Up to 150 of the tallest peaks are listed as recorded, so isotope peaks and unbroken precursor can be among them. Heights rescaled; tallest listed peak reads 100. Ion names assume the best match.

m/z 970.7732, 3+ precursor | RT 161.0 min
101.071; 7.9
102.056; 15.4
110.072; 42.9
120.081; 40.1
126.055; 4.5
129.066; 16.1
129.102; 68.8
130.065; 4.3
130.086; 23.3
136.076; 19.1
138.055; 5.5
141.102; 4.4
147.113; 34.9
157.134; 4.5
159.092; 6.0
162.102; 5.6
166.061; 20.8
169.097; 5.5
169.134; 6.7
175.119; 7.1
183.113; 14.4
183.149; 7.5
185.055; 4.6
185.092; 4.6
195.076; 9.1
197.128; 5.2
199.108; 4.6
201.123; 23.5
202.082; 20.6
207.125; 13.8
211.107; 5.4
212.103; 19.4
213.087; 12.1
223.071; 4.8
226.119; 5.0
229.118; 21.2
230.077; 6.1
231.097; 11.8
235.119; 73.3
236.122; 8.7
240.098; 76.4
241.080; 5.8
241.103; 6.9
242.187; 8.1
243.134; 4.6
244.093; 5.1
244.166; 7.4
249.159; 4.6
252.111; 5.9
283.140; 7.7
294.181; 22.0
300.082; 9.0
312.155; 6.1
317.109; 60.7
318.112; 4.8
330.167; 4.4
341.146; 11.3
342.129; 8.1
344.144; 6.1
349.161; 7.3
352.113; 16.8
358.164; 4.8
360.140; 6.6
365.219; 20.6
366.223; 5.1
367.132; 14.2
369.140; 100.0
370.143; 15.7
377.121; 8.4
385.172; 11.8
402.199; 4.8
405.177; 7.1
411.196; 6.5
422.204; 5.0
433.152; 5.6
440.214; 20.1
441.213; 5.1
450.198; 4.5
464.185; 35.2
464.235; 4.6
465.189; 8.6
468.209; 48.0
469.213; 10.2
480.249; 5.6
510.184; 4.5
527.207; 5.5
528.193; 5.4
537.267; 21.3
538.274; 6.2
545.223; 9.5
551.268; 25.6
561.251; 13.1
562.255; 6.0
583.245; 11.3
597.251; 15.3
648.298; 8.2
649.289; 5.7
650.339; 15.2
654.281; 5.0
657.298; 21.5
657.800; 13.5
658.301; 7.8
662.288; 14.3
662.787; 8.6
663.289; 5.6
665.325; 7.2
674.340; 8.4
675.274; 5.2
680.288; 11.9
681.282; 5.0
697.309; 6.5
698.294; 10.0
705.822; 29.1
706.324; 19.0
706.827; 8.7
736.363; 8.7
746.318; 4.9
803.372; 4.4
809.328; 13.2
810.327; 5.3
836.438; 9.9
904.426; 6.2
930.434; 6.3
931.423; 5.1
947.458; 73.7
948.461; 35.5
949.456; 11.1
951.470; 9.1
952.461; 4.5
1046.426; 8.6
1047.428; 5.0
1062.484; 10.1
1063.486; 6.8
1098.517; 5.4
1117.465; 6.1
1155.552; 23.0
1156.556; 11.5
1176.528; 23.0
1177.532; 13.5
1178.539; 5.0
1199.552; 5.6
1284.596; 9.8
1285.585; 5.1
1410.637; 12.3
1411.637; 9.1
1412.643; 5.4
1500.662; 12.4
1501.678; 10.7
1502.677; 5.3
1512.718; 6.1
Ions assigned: y1 +K at 147.113 | y2 +F at 294.181 | y3 +A at 365.219 | y3 2+ at 183.113 | y4 +D at 480.249 | y5 +G at 537.267 | y6 +Q at 665.325 | y7 +A at 736.363 | y9 +PN at 947.458 | y10 +D at 1062.484 | y11 +N at 1176.528 | y12 2+ +H at 657.298 | y13 +P at 1410.637 | y13 2+ at 705.822 | b2 +(-17.03)-QQ at 240.098 | b3 +E at 369.140 | b4 +V at 468.209 | b5 +E at 597.251 | b6 +T at 698.294 | b10 at 1199.552 | b12 +WD at 1500.662 | y1-H2O at 129.102 | y1-NH3 at 130.086 | y6-NH3 at 648.298 | y9-NH3 at 930.434 | y13-NH3 2+ at 697.309 | b2-NH3 at 223.071 | b3-NH3 at 352.113 | b4-H2O at 450.198 | b6-H2O at 680.288 | b7-H2O at 809.328 | a2 at 212.103 | a3 at 341.146 | a4 at 440.214 | int(DP-CO) at 185.092 | int(EV-CO) at 201.123 | int(ND-CO) at 202.082 | int(PH-CO) at 207.125 | int(EV-H2O) at 211.107 | int(DP) at 213.087 | int(EV) at 229.118 | int(ND) at 230.077 | int(ET) at 231.097 | int(PH) at 235.119 | int(LK) at 242.187 | int(EL) at 243.134 | int(GDA) at 244.093 | int(HN) at 252.111 | int(PNA) at 283.140 | int(VET-H2O) at 312.155 | int(VET) at 330.167 | int(ETE-H2O) at 342.129 | int(PHN) at 349.161 | int(ETE) at 360.140 | int(PNAQ) at 411.196 | int(MWD) at 433.152 | int(DPHN) at 464.185 | int(KMWD) at 561.251 | int(PNAQGD) at 583.245 | immonium Q at 101.071 | immonium E at 102.056 | immonium H at 110.072 | immonium F at 120.081 | immonium W at 159.092 | int(PH) iso1 at 236.122 | b2 iso1 at 241.103 | y3 iso1 at 366.223 | b3 iso1 at 370.143 | int(DPHN) iso1 at 465.189 | b4 iso1 at 469.213 | y5 iso1 at 538.274 | int(KMWD) iso1 at 562.255 | y12 2+ iso1 at 657.800 | y12 2+ iso2 at 658.301 | y13 2+ iso1 at 706.324 | y13 2+ iso2 at 706.827 | b7-H2O iso1 at 810.327 | y9 iso1 at 948.461 | y9 iso2 at 949.456 | y10 iso1 at 1063.486 | y11 iso1 at 1177.532 | y11 iso2 at 1178.539 | y13 iso1 at 1411.637 | y13 iso2 at 1412.643 | b12 iso1 at 1501.678 | b12 iso2 at 1502.677
Candidate: (-17.03)-QQEVETELKMWDPHNDPNAQGDAFK
Confidence in the match: 0.99
Chemical formula: C126H184N34O44S; Calculated mass: 2909.2926 Da; Error: +1.8 ppm; Intensity explained: 72%; Protein: U1 small nuclear ribonucleoprotein 70 kDa (SNRNP70, P08621); Residues: 79-103; Order taken from the database: Q1-Q2, E7-M10, W11-D12, P17-N18

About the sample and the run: The sample under study is from Homo sapiens. The digest was prepared with trypsin. MS2 fragmentation method: HCD.